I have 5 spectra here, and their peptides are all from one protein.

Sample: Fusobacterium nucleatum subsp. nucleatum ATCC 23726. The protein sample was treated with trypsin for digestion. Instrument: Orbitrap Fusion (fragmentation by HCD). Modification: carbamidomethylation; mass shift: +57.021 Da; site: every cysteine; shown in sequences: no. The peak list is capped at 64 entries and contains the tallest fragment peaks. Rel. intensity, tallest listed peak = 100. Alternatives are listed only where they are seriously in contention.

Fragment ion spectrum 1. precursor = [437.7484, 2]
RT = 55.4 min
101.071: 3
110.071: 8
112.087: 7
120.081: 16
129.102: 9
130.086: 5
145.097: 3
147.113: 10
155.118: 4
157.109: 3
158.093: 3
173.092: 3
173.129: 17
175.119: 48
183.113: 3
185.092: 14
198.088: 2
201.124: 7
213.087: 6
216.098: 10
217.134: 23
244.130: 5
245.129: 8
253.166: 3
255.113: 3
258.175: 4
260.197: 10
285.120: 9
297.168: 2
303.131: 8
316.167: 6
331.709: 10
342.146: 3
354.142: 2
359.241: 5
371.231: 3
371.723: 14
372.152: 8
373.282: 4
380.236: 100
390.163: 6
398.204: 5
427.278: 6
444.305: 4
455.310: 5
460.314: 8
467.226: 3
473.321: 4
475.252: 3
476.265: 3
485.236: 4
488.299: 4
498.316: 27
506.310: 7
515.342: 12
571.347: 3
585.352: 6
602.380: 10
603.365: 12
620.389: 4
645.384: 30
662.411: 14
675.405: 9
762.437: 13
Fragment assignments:
175.119  y1 +R
444.305  y3 +LR
515.342  y4 +A
258.175  y4 2+
662.411  y5 +F
331.709  y5 2+
380.236  y6 2+ +P
213.087  b2 +DP
157.109  y1-H2O
158.093  y1-NH3
427.278  y3-NH3
498.316  y4-NH3
645.384  y5-NH3
371.723  y6-NH3 2+
342.146  b3-H2O
185.092  a2
217.134  PF-CO internal
245.129  PF internal
316.167  PFA internal
488.299  FALR internal
585.352  PFALR internal
112.087  imm. R-NH3
120.081  imm. F
Peptide: DPFALRR (confidence 98%)
Likely interfering peptide: LSSQSLLK, charge 2, m/z 438.26; its peaks: y1 147.113, b2 201.124, y2 260.197, y3 373.282, y4 460.314, y6 675.405, y7 762.437

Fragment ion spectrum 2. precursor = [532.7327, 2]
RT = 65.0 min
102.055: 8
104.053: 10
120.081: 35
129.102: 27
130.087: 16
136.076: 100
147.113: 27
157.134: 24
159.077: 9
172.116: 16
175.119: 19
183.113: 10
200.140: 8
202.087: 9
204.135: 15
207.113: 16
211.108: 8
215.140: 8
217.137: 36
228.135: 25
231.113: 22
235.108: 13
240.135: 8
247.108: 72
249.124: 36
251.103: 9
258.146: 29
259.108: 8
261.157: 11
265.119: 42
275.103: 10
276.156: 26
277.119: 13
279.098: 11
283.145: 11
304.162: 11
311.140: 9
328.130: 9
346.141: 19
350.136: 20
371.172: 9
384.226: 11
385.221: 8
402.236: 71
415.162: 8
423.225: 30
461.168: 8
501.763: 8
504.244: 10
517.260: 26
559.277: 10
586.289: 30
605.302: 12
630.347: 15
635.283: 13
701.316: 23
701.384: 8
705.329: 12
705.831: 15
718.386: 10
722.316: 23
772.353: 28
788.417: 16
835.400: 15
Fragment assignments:
147.113  y1 +K
276.156  y2 +E
423.225  y3 +F
586.289  y4 +Y
701.316  y5 +D
772.353  y6 +A
129.102  y1-H2O
130.087  y1-NH3
258.146  y2-H2O
275.103  b2-H2O
346.141  b3-H2O
461.168  b4-H2O
102.055  a1
265.119  a2
350.136  YAD internal
120.081  imm. F
136.076  imm. Y
Peptide: EYADYFEK (confidence 99%)
Likely interfering peptide: LNLSMAEER, charge 2, m/z 531.77; its peaks: y1 175.119, b2 228.135, y2 304.162, y4 504.244, y5 635.283, y6 722.316, y7 835.400

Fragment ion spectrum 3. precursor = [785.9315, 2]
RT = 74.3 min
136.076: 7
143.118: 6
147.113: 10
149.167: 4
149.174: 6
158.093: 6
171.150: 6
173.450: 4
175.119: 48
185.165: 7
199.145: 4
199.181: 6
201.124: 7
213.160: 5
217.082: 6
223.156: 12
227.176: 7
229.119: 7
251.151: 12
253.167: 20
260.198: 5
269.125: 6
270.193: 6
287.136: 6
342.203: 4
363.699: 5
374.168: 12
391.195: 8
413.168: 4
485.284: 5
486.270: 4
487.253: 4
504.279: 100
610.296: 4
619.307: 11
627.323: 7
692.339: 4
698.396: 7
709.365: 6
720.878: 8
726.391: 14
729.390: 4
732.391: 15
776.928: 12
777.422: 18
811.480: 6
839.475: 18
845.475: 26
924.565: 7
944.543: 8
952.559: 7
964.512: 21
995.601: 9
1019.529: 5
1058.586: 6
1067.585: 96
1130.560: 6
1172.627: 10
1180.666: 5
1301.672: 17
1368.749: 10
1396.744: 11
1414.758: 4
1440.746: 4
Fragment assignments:
175.119  y1 +R
391.195  y3 +SE
504.279  y4 +I
619.307  y5 +D
732.391  y6 +I
845.475  y7 +I
944.543  y8 +V
1058.586  y9 +N
1172.627  y10 +N
1301.672  y11 +E
729.390  y12 2+ +R
270.193  b2 +IR
627.323  b5 +ENN
726.391  b6 +V
363.699  b6 2+
839.475  b7 +I
952.559  b8 +I
1067.585  b9 +D
1180.666  b10 +I
1396.744  b12 +SE
158.093  y1-NH3
287.136  y2-NH3
374.168  y3-NH3
486.270  y4-H2O
487.253  y4-NH3
1440.746  y12-NH3
720.878  y12-NH3 2+
253.167  b2-NH3
610.296  b5-NH3
709.365  b6-NH3
698.396  a6
811.480  a7
924.565  a8
1368.749  a12
776.928  precursor-H2O 2+
777.422  precursor-NH3 2+
185.165  VI-CO internal
199.181  II-CO internal
201.124  IS internal
213.160  VI internal
217.082  SE internal
227.176  II internal
229.119  ID internal
342.203  IID internal
Peptide: IRENNVIIDISER (confidence 99%)

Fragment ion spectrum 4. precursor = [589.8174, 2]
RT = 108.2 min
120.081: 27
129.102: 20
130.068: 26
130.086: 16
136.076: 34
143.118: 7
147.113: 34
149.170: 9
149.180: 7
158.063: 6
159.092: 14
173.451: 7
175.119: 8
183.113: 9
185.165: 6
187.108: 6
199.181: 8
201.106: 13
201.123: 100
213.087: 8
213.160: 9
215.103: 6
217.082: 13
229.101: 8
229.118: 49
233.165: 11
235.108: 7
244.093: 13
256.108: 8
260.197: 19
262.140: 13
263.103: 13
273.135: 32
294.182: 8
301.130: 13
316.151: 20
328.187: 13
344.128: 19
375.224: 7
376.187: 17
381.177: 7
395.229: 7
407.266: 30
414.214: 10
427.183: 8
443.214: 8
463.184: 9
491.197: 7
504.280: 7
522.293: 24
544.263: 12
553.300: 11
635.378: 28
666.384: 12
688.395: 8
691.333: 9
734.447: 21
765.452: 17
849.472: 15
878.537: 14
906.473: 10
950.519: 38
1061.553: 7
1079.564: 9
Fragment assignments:
147.113  y1 +K
260.197  y2 +L
407.266  y3 +F
522.293  y4 +D
635.378  y5 +L
734.447  y6 +V
849.472  y7 +D
950.519  y8 +T
1079.564  y9 +E
229.118  b2 +VE
544.263  b5 +TDV
129.102  y1-H2O
130.086  y1-NH3
504.280  y4-H2O
1061.553  y9-H2O
427.183  b4-H2O
201.123  a2
185.165  VL-CO internal
187.108  DV-CO internal
213.160  VL internal
215.103  DV internal
217.082  TD internal
235.108  DF-CO internal
263.103  DF internal
316.151  TDV internal
328.187  DVL internal
376.187  LDF internal
443.214  DVLD internal
120.081  imm. F
Peptide: VETDVLDFLK (confidence 99%)

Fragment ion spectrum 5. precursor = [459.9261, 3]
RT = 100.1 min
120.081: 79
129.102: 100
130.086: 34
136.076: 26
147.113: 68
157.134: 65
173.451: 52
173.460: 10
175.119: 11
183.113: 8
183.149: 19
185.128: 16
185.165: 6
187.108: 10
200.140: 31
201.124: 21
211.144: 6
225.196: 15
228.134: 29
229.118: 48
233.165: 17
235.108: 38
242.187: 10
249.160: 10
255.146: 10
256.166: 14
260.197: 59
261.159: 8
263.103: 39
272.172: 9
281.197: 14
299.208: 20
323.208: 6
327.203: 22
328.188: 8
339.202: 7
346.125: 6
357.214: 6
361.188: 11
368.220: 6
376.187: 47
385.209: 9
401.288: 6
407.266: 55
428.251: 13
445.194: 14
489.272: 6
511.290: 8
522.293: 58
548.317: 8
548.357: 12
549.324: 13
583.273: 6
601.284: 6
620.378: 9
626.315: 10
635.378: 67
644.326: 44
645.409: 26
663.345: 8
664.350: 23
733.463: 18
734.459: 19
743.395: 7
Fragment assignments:
147.113  y1 +K
260.197  y2 +L
407.266  y3 +F
522.293  y4 +D
635.378  y5 +L
200.140  b2 +AK
299.208  b3 +V
428.251  b4 +E
644.326  b6 +TD
743.395  b7 +V
129.102  y1-H2O
130.086  y1-NH3
242.187  y2-H2O
183.113  b2-NH3
281.197  b3-H2O
511.290  b5-H2O
626.315  b6-H2O
201.124  VE-CO internal
229.118  VE internal
233.165  FL-CO internal
235.108  DF-CO internal
261.159  FL internal
263.103  DF internal
328.188  DVL internal
339.202  KVE-H2O internal
346.125  ETD internal
357.214  KVE internal
376.187  LDF internal
445.194  VETD internal
489.272  LDFL internal
120.081  imm. F
Peptide: AKVETDVLDFLK (confidence 99%)

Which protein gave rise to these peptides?
Glycine--tRNA ligase beta subunit (glyS, Q8RH44).

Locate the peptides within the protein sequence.
IRENNVIIDISER (204-216), DPFALRR (472-478), AKVETDVLDFLK (518-529), VETDVLDFLK (520-529), EYADYFEK (630-637).

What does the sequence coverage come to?
A total of 40 of 686 residues (6%).